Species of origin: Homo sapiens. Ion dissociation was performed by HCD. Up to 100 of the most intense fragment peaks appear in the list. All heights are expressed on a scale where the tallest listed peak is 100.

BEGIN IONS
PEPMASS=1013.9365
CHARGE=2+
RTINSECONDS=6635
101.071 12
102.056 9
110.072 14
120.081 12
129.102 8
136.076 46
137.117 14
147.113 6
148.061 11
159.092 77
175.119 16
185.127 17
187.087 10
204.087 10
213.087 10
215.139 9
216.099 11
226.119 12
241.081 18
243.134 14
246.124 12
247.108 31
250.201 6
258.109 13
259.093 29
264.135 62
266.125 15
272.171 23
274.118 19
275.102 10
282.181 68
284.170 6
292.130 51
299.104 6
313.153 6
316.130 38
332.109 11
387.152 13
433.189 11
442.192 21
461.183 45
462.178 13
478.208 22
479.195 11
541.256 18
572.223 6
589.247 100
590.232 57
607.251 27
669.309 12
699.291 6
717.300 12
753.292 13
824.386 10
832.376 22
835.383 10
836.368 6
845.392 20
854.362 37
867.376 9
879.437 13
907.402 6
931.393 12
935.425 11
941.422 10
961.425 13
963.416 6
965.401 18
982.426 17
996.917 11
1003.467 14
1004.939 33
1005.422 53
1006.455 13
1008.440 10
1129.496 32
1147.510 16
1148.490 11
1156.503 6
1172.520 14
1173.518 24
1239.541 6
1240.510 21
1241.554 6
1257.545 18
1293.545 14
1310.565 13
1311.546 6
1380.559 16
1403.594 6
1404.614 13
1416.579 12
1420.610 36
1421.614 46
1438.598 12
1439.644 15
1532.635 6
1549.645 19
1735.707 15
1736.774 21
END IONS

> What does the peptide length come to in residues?
15 residues.

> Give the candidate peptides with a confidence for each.
  QYWEYQFQHQPSQEE, 99%

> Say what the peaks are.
[(589.247, "y5"), (159.092, "W immonium"), (264.135, "a2"), (590.232, "b4-NH3"), (1005.422, "precursor-NH3^2"), (292.130, "b2"), (136.076, "Y immonium"), (1421.614, "b10-NH3"), (461.183, "b3-NH3"), (316.130, "WE internal"), (854.362, "y7"), (1420.610, "y11"), (1004.939, "precursor-H2O^2"), (1129.496, "y9"), (259.093, "y2-H2O"), (607.251, "b4"), (1173.518, "b8"), (478.208, "b3"), (442.192, "PSQE internal"), (1240.510, "y10-NH3"), (274.118, "b2-H2O"), (1549.645, "y12"), (541.256, "QFQH internal"), (965.401, "y8-NH3"), (1257.545, "y10"), (982.426, "y8"), (1735.707, "y13"), (266.125, "QH internal"), (110.072, "H immonium"), (1293.545, "b9-NH3"), (387.152, "y3-H2O"), (753.292, "b5-NH3"), (258.109, "QE internal"), (1310.565, "b9"), (931.393, "b14-H2O^2"), (226.119, "QP internal"), (1438.598, "b10"), (717.300, "y6"), (120.081, "F immonium"), (101.071, "a1"), (148.061, "y1"), (216.099, "SQ internal"), (479.195, "YWE internal"), (275.102, "b2-NH3"), (867.376, "b13-NH3^2"), (102.056, "E immonium"), (1532.635, "y12-NH3"), (699.291, "y6-H2O"), (313.153, "QPS internal"), (1403.594, "y11-NH3"), (1239.541, "y10-H2O"), (836.368, "y7-H2O"), (572.223, "y5-NH3")]

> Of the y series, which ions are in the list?
y1, y5, y6, y7, y8, y9, y10, y11, y12 and y13.

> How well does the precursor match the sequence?
theoretical_mz=1013.9319; error=+4.5 ppm.

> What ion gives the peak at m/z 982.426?
The annotation at m/z 982.426 is y8, which stands for the last 8 residues (QHQPSQEE), charge 1+.

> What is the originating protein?
Vitronectin (VTN, P04004), residues 278 to 292.